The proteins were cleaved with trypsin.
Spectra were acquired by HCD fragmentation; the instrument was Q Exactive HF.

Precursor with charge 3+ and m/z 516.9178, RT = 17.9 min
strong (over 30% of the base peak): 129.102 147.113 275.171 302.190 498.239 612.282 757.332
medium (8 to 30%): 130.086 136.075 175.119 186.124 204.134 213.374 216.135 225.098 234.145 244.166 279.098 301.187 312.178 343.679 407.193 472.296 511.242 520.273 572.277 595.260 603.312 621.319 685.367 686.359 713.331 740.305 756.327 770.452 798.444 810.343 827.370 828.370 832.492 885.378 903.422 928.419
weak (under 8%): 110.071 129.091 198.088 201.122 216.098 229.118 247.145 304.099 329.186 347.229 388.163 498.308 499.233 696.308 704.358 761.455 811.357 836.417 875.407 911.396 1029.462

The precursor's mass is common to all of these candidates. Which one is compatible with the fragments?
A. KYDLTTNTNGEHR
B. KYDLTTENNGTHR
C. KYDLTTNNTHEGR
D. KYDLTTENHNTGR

Which one? A, KYDLTTNTNGEHR.

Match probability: 99%
Assigned peaks: 612.282 y5; 498.239 y4; 312.178 y2; 175.119 y1; 713.331 y6; 827.370 y7; 603.312 b5-H2O; 928.419 y8; 810.343 y7-NH3; 595.260 y5-NH3; 621.319 b5; 520.273 b4; 407.193 b3; 136.075 immonium Y; 511.242 p-NH3+++; 911.396 y8-NH3; 836.417 b7; 704.358 b6-H2O; 1029.462 y9; 110.071 immonium H; 696.308 y6-NH3